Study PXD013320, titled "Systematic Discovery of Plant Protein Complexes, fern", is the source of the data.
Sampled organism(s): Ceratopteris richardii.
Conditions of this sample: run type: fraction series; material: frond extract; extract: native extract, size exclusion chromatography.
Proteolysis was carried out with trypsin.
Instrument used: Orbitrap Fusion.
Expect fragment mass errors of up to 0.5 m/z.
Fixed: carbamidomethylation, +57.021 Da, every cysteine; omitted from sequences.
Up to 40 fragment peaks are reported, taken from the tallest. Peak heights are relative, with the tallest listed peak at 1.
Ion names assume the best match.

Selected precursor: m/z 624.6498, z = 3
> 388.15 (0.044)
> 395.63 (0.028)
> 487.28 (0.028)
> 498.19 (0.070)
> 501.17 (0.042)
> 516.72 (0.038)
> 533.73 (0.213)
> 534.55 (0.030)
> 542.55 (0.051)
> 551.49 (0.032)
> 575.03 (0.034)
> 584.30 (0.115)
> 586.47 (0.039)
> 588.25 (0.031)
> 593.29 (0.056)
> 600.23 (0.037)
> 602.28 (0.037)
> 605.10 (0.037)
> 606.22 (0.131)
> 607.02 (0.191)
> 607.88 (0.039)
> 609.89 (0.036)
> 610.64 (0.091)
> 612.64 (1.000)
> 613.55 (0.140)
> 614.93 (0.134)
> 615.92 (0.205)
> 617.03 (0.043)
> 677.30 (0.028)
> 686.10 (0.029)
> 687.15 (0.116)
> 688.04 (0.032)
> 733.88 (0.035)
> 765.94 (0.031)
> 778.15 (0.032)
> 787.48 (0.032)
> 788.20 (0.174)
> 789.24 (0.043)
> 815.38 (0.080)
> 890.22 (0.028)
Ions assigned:
  388.15 y4
  501.17 y5
  687.15 y7
  788.20 y8
  615.92 y12^2
  815.38 y16^2
  593.29 b11^2
  686.10 b13^2
  533.73 b10-H2O^2
  584.30 b11-H2O^2
  688.04 y7 M+1
  789.24 y8 M+1
Assignment: ELVDKGEQNATADLSPGK 0.99
Mods: none | Monoisotopic mass: 1870.9272 Da | Matched intensity: 32% | Bond coverage: 6 of 17 | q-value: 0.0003 | Protein: AIG1-type G domain-containing protein (KP509_01G052900, A0A8T2VGX8) | Residues: 379-396 | Organism: Ceratopteris richardii | Precursor neutral mass: 1870.928 Da